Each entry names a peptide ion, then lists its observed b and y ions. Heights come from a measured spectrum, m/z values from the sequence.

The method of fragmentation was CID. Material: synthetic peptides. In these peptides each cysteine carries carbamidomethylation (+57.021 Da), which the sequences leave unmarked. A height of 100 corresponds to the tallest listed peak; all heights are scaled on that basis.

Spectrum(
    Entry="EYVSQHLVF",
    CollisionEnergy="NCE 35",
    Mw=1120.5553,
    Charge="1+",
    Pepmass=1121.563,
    ions={
    378.239: (1, "y3"),
    392.182: (1, "b3"),
    479.214: (1, "b4"),
    515.298: (6, "y4"),
    607.272: (1, "b5"),
    643.356: (1, "y5"),
    730.388: (3, "y6"),
    744.331: (15, "b6"),
    829.457: (12, "y7"),
    857.415: (69, "b7"),
    956.484: (100, "b8"),
    992.520: (3, "y8")
}
)

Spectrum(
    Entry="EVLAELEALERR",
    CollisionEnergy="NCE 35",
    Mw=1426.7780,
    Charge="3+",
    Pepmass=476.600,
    ions={
    166.114: (1, "y2++"),
    175.119: (1, "y1"),
    229.118: (2, "b2"),
    287.177: (1, "y4++"),
    322.696: (2, "y5++"),
    331.220: (1, "y2"),
    342.202: (1, "b3"),
    387.217: (6, "y6++"),
    413.239: (1, "b4"),
    443.759: (29, "y7++"),
    460.263: (1, "y3"),
    508.280: (57, "y8++"),
    542.282: (1, "b5"),
    543.799: (100, "y9++"),
    573.347: (1, "y4"),
    600.341: (20, "y10++"),
    627.340: (1, "b11++"),
    649.875: (1, "y11++"),
    655.366: (1, "b6"),
    784.409: (1, "b7"),
    855.446: (1, "b8"),
    1097.573: (1, "b10")
}
)

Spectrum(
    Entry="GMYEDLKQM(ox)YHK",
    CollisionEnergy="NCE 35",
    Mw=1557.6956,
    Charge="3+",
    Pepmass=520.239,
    ions={
    147.113: (1, "y1"),
    189.069: (3, "b2"),
    224.121: (1, "y3++"),
    284.172: (1, "y2"),
    352.133: (1, "b3"),
    361.668: (1, "y5++"),
    419.194: (1, "b7++"),
    425.716: (1, "y6++"),
    447.235: (1, "y3"),
    481.175: (1, "b4"),
    482.258: (3, "y7++"),
    483.223: (3, "b8++"),
    539.771: (6, "y8++"),
    556.741: (1, "b9++"),
    594.270: (1, "y4"),
    596.202: (1, "b5"),
    604.292: (9, "y9++"),
    638.273: (1, "b10++"),
    685.824: (100, "y10++"),
    706.802: (2, "b11++"),
    709.286: (1, "b6"),
    722.329: (1, "y5"),
    751.344: (1, "y11++"),
    837.381: (1, "b7"),
    850.424: (1, "y6"),
    963.508: (1, "y7"),
    965.440: (1, "b8"),
    1078.535: (1, "y8"),
    1275.538: (1, "b10")
}
)

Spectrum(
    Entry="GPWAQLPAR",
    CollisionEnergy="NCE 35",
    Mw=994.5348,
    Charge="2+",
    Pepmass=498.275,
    ions={
    155.081: (4, "b2"),
    175.119: (4, "y1"),
    246.156: (2, "y2"),
    292.679: (1, "y5++"),
    328.198: (1, "y6++"),
    341.161: (35, "b3"),
    343.209: (100, "y3"),
    412.198: (55, "b4"),
    421.238: (40, "y7++"),
    456.293: (69, "y4"),
    469.764: (10, "y8++"),
    540.257: (28, "b5"),
    584.352: (92, "y5"),
    653.341: (54, "b6"),
    655.389: (74, "y6"),
    750.393: (2, "b7"),
    821.430: (4, "b8"),
    841.468: (29, "y7")
}
)

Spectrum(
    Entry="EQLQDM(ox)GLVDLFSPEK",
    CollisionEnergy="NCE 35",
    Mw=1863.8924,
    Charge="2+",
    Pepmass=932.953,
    ions={
    276.155: (1, "y2"),
    371.193: (3, "b3"),
    373.208: (39, "y3"),
    460.240: (77, "y4"),
    499.251: (2, "b4"),
    524.290: (1, "y9++"),
    552.800: (1, "y10++"),
    607.309: (34, "y5"),
    614.278: (4, "b5"),
    626.318: (1, "y11++"),
    683.832: (1, "y12++"),
    720.393: (34, "y6"),
    747.861: (20, "y13++"),
    761.313: (5, "b6"),
    804.403: (74, "y14++"),
    818.335: (4, "b7"),
    835.420: (100, "y7"),
    868.432: (5, "y15++"),
    934.488: (1, "y8"),
    1030.487: (15, "b9"),
    1047.572: (10, "y9"),
    1104.594: (57, "y10"),
    1145.514: (7, "b10"),
    1251.629: (32, "y11"),
    1258.598: (10, "b11"),
    1366.656: (64, "y12"),
    1405.667: (25, "b12"),
    1492.699: (14, "b13"),
    1494.714: (16, "y13"),
    1589.752: (1, "b14"),
    1607.799: (11, "y14"),
    1718.794: (3, "b15")
}
)

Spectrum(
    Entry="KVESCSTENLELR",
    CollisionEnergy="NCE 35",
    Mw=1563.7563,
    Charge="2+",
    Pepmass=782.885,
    ions={
    228.171: (1, "b2"),
    288.203: (14, "y2"),
    346.158: (1, "b6++"),
    357.213: (8, "b3"),
    387.211: (1, "y6++"),
    417.246: (7, "y3"),
    444.245: (2, "b4"),
    461.203: (1, "b8++"),
    518.224: (1, "b9++"),
    530.330: (7, "y4"),
    561.266: (3, "y9++"),
    604.276: (12, "b5"),
    639.288: (1, "b11++"),
    644.373: (21, "y5"),
    669.304: (3, "y11++"),
    691.308: (6, "b6"),
    718.838: (8, "y12++"),
    773.415: (100, "y6"),
    792.356: (1, "b7"),
    874.463: (16, "y7"),
    921.398: (10, "b8"),
    961.495: (38, "y8"),
    1035.441: (6, "b9"),
    1121.526: (26, "y9"),
    1148.525: (4, "b10"),
    1208.558: (59, "y10"),
    1277.568: (14, "b11"),
    1337.600: (61, "y11"),
    1390.652: (7, "b12"),
    1436.669: (26, "y12")
}
)

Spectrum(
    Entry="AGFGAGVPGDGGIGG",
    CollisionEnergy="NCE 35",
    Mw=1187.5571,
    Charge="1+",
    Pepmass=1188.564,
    ions={
    360.188: (1, "y5"),
    404.193: (1, "b5"),
    461.214: (1, "b6"),
    475.215: (1, "y6"),
    532.236: (1, "y7"),
    560.283: (2, "b7"),
    629.289: (100, "y8"),
    657.336: (1, "b8"),
    714.357: (2, "b9"),
    728.357: (2, "y9"),
    785.379: (3, "y10"),
    829.384: (4, "b10"),
    856.416: (1, "y11"),
    886.405: (2, "b11"),
    913.437: (3, "y12"),
    943.427: (1, "b12"),
    1056.511: (14, "b13"),
    1060.506: (2, "y13"),
    1113.532: (6, "b14"),
    1117.527: (1, "y14")
}
)

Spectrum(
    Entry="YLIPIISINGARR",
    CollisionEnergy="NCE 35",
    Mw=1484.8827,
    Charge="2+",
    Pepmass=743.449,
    ions={
    277.155: (16, "b2"),
    331.220: (3, "y2"),
    387.222: (2, "y7++"),
    390.239: (3, "b3"),
    402.257: (2, "y3"),
    459.279: (6, "y4"),
    487.292: (6, "b4"),
    500.307: (20, "y9++"),
    548.833: (100, "y10++"),
    573.322: (6, "y5"),
    600.376: (12, "b5"),
    605.375: (27, "y11++"),
    656.393: (9, "b12++"),
    661.917: (4, "y12++"),
    686.406: (9, "y6"),
    713.460: (15, "b6"),
    773.438: (13, "y7"),
    800.492: (1, "b7"),
    886.522: (10, "y8"),
    913.576: (4, "b8"),
    999.606: (2, "y9"),
    1027.619: (4, "b9"),
    1084.640: (1, "b10"),
    1096.659: (33, "y10"),
    1155.677: (7, "b11"),
    1209.743: (3, "y11"),
    1311.778: (37, "b12")
}
)

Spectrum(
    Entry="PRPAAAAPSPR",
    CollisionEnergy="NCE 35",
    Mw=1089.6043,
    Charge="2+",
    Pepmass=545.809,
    ions={
    175.119: (1, "y1"),
    254.161: (34, "b2"),
    264.150: (1, "y5++"),
    272.172: (2, "y2"),
    282.666: (1, "b6++"),
    318.185: (1, "b7++"),
    335.188: (1, "y7++"),
    351.214: (1, "b3"),
    359.204: (1, "y3"),
    366.711: (1, "b8++"),
    410.227: (1, "b9++"),
    419.233: (3, "y9++"),
    422.251: (1, "b4"),
    456.257: (4, "y4"),
    458.754: (1, "b10++"),
    493.288: (1, "b5"),
    497.283: (5, "y10++"),
    527.294: (4, "y5"),
    564.325: (2, "b6"),
    598.331: (3, "y6"),
    635.362: (10, "b7"),
    669.368: (3, "y7"),
    732.415: (1, "b8"),
    740.405: (2, "y8"),
    819.447: (7, "b9"),
    837.458: (100, "y9"),
    916.500: (2, "b10"),
    993.559: (1, "y10")
}
)